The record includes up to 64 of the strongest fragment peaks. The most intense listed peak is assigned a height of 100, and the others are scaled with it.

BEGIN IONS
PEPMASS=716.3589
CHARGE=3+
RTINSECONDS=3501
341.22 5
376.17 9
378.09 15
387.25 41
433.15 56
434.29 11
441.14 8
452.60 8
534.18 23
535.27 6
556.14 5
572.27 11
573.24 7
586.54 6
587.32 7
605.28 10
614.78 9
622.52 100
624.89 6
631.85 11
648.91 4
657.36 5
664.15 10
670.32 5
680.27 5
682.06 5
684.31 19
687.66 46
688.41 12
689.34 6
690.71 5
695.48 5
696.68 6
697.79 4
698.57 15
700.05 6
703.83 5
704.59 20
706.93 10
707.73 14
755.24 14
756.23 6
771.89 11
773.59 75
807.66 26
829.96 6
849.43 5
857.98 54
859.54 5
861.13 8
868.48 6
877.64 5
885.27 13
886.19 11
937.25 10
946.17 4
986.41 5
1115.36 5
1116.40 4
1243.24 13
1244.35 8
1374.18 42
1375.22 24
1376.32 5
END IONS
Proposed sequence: NAASQQDAVTEGAMPAATGK[TMT6plex] [firm]
Formula: C85[13C]4H148N25[15N]O33S; Theoretical neutral mass: 2146.0527 Da; Error: +1.0 ppm; Cleavages seen: 10 of 19; Precursor neutral mass: 2146.055 Da
Explained peaks: 622.52 is b13^2, 433.15 is y2, 857.98 is b18^2, 687.66 is b14^2, 387.25 is y6^2, 807.66 is b17^2, 534.18 is y3, 707.73 is y13-H2O^2, 755.24 is y6-H2O, 885.27 is b9, 434.29 is y2 13C, 771.89 is b16^2, 631.85 is y11^2, 605.28 is y4, 376.17 is y1, 452.60 is y7^2, 587.32 is y4-H2O, 586.54 is b12^2, 535.27 is y3 13C, 756.23 is y6-H2O 13C, 986.41 is b10, 1115.36 is b11

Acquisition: Species in the dataset: Homo sapiens and Mus musculus. Sample details: material: hippocampus; tmt channels: Ubqln2 knockout and wild type littermates mixed; method: TMT10-plex SPS-MS3, Orbitrap Fusion; fraction: 5. The proteins underwent trypsin digestion. How were the ions fragmented? By CID. Fragments were measured at unit resolution, so match them within 0.5 m/z.